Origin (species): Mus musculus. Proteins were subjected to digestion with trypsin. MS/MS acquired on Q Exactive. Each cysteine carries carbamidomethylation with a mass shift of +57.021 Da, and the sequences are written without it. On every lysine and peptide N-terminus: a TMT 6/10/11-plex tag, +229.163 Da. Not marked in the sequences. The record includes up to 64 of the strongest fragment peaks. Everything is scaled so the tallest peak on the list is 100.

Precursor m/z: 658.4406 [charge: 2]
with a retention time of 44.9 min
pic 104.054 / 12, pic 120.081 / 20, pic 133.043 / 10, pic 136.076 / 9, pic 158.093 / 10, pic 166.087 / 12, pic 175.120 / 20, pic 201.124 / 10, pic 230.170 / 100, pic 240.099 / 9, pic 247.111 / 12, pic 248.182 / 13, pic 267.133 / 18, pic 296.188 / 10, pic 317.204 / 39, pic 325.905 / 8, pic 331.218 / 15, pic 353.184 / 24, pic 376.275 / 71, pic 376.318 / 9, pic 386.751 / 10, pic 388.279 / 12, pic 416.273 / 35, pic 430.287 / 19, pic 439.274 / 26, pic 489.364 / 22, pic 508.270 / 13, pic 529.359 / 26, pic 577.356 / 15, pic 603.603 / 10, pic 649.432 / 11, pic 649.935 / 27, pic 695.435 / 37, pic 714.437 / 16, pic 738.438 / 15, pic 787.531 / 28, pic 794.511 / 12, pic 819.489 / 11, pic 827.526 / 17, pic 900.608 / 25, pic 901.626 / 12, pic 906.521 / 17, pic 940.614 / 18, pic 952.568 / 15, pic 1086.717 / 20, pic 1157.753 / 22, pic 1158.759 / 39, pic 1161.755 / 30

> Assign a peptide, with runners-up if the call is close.
SVLQGLLK
Confidence in the match: 99%

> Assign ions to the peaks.
- y1, 376.275
- y2, 489.364
- y5, 787.531
- y6, 900.608
- b1, 317.204
- b2, 416.273
- b3, 529.359
- b5, 714.437
- b6, 827.526
- b7, 940.614
- a2, 388.279
- parent-H2O++, 649.432
- parent-NH3++, 649.935
- intact tag, 230.170

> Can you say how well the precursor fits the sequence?
Theory gives m/z 658.4393; the error is then +2.0 ppm.